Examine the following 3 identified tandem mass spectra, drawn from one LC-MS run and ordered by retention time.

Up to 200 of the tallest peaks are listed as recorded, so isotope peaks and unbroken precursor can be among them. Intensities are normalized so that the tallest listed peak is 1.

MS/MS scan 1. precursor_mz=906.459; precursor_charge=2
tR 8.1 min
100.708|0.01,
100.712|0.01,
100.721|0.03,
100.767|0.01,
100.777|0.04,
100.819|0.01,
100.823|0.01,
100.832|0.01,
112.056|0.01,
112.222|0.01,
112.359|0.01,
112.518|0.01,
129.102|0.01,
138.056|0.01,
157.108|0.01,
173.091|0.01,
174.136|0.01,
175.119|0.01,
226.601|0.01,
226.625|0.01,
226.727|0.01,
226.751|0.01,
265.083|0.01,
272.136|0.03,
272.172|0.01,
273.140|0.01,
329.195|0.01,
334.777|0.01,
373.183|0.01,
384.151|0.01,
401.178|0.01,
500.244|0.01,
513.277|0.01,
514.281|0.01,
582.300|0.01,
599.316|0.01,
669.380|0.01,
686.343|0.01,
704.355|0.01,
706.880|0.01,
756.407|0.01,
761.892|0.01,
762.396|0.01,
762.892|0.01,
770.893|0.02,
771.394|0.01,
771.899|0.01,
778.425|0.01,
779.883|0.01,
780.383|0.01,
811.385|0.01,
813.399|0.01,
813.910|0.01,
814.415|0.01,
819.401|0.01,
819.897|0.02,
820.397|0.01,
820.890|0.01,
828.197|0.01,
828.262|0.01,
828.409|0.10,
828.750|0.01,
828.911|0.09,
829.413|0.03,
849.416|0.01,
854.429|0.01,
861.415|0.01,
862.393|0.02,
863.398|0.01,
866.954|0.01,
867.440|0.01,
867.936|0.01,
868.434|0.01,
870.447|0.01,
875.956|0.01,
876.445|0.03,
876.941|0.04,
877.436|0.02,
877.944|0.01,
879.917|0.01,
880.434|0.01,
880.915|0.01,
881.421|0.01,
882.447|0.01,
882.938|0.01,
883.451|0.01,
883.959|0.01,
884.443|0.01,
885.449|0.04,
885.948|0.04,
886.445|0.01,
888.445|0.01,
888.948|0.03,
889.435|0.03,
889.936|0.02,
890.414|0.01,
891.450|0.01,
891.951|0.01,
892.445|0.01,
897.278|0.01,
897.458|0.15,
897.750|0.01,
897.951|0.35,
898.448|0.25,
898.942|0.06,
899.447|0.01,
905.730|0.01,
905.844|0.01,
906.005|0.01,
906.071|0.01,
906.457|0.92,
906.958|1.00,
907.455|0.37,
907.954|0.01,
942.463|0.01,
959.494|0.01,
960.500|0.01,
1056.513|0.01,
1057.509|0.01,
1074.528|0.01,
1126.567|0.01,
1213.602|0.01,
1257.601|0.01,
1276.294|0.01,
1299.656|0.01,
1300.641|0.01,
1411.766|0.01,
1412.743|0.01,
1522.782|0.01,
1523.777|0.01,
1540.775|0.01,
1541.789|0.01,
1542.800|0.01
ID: RDEVVSQQNSRPSGPR, 0.90
Calculated mass: 1810.9034 Da | Protein's organism: Akkermansia muciniphila | Observed mass: 1810.903 Da | Residues whose order the peaks leave open: P12-S13
Fragment assignments: y1 175.119, y2 272.172, y3 329.195, y5 513.277, y6 669.380, y7 756.407, y8 870.447, y10 1126.567, y11 1213.602, y14++ 770.893, y15++ 828.409, b2 272.136, b3 401.178, b4 500.244, b5 599.316, b6 686.343, b8 942.463, b9 1056.513, b11 1299.656, b15++ 819.401, y1-H2O 157.108, y14-H2O 1522.782, y14-NH3 1523.777, y14-H2O++ 761.892, y15-NH3++ 819.897, b3-NH3 384.151, a3 373.183, p-H2O++ 897.458, p-NH3++ 897.951, p++ 906.457, b2 isotope 273.140, y5 isotope 514.281, y14-H2O++ isotope 762.396, y14-H2O++ 2nd isotope 762.892, y14++ isotope 771.394, y14++ 2nd isotope 771.899, y15-NH3++ isotope 820.397, y15++ isotope 828.911, y15++ 2nd isotope 829.413, p-NH3++ isotope 898.448, p-NH3++ 2nd isotope 898.942, p-NH3++ 3rd isotope 899.447, p++ isotope 906.958, p++ 2nd isotope 907.455, p++ 3rd isotope 907.954, b9 isotope 1057.509

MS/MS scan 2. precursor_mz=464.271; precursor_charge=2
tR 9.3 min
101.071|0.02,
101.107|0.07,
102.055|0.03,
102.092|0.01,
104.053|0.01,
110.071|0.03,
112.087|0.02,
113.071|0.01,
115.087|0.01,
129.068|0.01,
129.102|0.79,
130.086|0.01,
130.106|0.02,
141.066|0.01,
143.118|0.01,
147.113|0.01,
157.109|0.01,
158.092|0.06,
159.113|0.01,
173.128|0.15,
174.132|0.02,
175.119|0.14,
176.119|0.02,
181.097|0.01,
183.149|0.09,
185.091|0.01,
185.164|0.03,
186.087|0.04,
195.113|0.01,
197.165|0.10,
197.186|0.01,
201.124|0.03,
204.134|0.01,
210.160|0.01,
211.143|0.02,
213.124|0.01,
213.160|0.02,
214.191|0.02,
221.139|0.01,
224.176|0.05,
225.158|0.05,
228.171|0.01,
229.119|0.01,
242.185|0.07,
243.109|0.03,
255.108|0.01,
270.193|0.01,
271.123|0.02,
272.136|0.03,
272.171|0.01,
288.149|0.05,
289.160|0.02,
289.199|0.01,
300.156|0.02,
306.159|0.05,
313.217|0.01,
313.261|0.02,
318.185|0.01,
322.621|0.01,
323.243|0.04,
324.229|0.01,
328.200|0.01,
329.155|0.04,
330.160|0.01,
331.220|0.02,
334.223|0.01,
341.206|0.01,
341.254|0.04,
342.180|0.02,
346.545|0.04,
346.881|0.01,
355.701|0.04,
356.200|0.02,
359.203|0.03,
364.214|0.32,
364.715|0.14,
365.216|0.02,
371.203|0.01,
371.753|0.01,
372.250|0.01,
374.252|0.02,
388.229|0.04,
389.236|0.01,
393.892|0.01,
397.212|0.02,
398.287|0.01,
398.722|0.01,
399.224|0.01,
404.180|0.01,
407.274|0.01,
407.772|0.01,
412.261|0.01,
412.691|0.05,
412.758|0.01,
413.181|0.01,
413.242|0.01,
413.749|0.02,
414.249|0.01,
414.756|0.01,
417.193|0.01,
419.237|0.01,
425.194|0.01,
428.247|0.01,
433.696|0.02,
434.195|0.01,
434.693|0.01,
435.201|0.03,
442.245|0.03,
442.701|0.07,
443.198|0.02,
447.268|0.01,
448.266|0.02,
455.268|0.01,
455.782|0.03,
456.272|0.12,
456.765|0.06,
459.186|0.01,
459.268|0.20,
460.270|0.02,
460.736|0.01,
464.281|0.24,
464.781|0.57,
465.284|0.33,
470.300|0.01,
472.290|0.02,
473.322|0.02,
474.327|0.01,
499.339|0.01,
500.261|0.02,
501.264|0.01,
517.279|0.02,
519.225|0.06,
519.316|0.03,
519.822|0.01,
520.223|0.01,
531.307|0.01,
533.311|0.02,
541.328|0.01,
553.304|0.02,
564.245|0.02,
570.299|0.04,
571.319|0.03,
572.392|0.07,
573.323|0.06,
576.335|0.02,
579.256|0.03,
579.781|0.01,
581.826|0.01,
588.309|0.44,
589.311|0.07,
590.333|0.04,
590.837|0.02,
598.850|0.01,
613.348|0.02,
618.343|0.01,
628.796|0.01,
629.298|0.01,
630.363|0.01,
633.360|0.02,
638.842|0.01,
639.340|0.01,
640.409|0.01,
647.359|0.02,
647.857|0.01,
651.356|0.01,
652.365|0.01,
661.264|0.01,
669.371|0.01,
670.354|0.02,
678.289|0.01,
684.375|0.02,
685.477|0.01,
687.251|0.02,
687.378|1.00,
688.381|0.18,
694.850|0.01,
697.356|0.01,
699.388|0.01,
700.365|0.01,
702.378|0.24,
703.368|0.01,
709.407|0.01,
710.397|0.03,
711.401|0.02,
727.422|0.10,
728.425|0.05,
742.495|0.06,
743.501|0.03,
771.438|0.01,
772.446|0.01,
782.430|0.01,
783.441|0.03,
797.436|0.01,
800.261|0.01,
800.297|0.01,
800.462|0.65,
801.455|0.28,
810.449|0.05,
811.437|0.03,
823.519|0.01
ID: TVPLGERR, 0.90
Calculated mass: 926.5298 Da | Protein's organism: Akkermansia muciniphila | Observed mass: 926.527 Da | Residues whose order the peaks leave open: G5-E6
Fragment assignments: y1 175.119, y2 331.220, y4 517.279, y5 630.363, y6 727.422, y6++ 364.214, y7++ 413.749, b2 201.124, y1-H2O 157.109, y1-NH3 158.092, y4-NH3 500.261, y5-NH3 613.348, y6-H2O 709.407, y6-NH3 710.397, y6-NH3++ 355.701, a2 173.128, p-H2O++ 455.268, imm(E) 102.055, imm(R-NH3) 112.087, a2 isotope 174.132, y6-NH3++ isotope 356.200, y6++ isotope 364.715, y6++ 2nd isotope 365.216, y7++ isotope 414.249, y4-NH3 isotope 501.264, y6-NH3 isotope 711.401, y6 isotope 728.425

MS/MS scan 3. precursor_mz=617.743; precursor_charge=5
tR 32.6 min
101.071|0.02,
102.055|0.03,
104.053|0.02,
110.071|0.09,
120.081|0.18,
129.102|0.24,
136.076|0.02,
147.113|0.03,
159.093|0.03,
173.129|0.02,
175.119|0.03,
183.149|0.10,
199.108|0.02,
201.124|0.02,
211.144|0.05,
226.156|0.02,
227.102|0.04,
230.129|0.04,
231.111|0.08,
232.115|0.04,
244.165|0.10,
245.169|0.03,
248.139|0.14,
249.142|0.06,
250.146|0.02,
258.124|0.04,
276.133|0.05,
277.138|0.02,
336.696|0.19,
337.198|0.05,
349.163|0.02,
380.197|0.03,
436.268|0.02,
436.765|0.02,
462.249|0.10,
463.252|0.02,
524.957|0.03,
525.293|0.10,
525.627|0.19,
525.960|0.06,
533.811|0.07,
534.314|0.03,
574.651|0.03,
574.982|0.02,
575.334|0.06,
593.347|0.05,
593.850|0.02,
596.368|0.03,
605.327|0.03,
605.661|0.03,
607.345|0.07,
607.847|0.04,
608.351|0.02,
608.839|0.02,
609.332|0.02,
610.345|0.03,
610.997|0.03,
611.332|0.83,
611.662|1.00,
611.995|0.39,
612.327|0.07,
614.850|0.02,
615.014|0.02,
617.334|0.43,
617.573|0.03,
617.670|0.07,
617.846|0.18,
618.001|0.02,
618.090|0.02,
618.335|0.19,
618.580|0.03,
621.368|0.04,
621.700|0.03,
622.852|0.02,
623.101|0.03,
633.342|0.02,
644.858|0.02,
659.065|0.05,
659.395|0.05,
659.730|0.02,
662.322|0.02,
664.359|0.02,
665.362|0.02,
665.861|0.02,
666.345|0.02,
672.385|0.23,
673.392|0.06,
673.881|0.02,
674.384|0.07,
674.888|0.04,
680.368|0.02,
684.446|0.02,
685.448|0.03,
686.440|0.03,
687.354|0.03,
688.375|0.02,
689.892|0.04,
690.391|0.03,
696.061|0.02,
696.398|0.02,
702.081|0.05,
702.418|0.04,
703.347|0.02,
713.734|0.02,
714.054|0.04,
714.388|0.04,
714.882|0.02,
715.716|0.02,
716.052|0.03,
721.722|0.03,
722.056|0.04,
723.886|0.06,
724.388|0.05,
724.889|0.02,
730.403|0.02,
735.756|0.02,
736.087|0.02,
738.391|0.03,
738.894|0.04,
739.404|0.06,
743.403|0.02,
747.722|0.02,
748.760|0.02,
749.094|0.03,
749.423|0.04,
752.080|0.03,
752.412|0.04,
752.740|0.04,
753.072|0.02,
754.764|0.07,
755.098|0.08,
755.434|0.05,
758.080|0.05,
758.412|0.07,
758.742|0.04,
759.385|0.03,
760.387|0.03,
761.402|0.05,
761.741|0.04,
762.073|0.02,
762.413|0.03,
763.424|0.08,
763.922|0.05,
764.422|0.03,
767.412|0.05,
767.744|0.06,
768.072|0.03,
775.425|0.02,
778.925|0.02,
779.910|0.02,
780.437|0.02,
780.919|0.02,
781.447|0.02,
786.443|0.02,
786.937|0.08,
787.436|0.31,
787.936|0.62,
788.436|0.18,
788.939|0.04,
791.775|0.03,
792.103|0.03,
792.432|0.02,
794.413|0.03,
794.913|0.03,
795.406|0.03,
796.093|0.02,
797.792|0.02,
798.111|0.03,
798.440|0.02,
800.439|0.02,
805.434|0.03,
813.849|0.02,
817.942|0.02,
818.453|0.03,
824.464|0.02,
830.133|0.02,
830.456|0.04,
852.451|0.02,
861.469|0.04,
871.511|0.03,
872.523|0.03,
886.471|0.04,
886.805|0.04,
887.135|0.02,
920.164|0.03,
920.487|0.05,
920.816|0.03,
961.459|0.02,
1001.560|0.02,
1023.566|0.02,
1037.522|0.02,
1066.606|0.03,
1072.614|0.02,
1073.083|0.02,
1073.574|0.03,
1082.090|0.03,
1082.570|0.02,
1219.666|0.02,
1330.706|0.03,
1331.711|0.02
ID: KVVTGSDIPRPDLFISAGHATHIPLICAR, 0.99
Calculated mass: 3083.6702 Da | Protein's organism: Akkermansia muciniphila | Observed mass: 3083.679 Da | Residues whose order the peaks leave open: K1-V3, G5-I8, P9-D12, G18-H19, C27-A28
Fragment assignments: y1 175.119, y3 349.163, y4 462.249, y5 575.334, y6 672.385, y6++ 336.696, y9 1023.566, y12++ 644.858, y13++ 680.368, y14++ 723.886, y15++ 780.437, y17+++ 607.345, y25+++ 886.471, y26+++ 920.164, b8 800.439, b12++ 633.342, b13++ 689.892, b14++ 763.424, b19+++ 664.359, b21++ 1082.090, b21+++ 721.722, b22+++ 767.412, b2-NH3 211.144, b21-H2O++ 1073.083, b21-NH3++ 1073.574, imm(H) 110.071, imm(F) 120.081, y6++ isotope 337.198, y4 isotope 463.252, y6 isotope 673.392, b13++ isotope 690.391, b21+++ isotope 722.056, y14++ isotope 724.388, y14++ 2nd isotope 724.889, b14++ isotope 763.922, b14++ 2nd isotope 764.422, b22+++ isotope 767.744, b22+++ 2nd isotope 768.072, y25+++ isotope 886.805, y25+++ 2nd isotope 887.135

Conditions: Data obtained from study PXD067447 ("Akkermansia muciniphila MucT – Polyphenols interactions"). organism=Akkermansia muciniphila ATCC BAA-835. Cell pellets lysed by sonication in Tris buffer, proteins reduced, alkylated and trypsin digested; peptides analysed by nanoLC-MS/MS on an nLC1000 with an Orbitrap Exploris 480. Sample conditions: strain: MucT (ATCC BAA-835); material: cells; medium: basal medium; treatment: vehicle control; time: 21 h. Protease: trypsin. These are HCD spectra acquired on Orbitrap Exploris 480.